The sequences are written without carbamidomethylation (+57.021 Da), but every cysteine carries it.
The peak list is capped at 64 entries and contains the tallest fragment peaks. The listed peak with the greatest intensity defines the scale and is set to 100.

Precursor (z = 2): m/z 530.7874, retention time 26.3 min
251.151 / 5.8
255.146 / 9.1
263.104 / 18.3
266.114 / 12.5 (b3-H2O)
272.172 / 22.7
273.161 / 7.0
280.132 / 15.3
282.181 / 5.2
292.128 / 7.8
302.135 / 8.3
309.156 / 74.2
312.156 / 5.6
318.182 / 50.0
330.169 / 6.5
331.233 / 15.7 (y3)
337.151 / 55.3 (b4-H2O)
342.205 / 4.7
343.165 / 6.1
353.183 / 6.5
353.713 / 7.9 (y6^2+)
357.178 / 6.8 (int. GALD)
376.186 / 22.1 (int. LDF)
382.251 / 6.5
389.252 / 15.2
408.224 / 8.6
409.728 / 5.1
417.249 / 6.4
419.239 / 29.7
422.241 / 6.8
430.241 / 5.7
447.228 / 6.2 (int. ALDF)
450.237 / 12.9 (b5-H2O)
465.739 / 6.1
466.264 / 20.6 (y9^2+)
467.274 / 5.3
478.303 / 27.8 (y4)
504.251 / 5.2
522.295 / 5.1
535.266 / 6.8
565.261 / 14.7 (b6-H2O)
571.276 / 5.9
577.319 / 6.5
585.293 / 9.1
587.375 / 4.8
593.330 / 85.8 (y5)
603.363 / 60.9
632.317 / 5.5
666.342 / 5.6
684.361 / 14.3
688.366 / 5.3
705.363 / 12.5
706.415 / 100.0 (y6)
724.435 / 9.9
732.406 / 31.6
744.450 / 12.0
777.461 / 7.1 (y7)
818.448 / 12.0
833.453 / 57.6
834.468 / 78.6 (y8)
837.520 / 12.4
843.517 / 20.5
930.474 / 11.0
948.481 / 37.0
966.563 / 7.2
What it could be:
1) EPGALDFIAK: very strong, 99%
Modifications: none | Elemental formula: C49H77N11O15 | Monoisotopic mass: 1059.5601 Da | Error: +0.2 ppm | Explained intensity: 40% | Backbone bonds with an ion: 7 of 9 | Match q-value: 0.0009 | Protein match: ATPase, AAA family (MXAN_6610, Q1CXZ5) | Location: 260-269

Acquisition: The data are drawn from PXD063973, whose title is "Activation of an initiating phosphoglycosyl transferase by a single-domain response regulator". Source species: Myxococcus xanthus DK 1622. Sample conditions: strain: DK1622 background; material: cells. The digesting enzyme was trypsin. Precursors were fragmented using HCD; instrument: Orbitrap Exploris 480.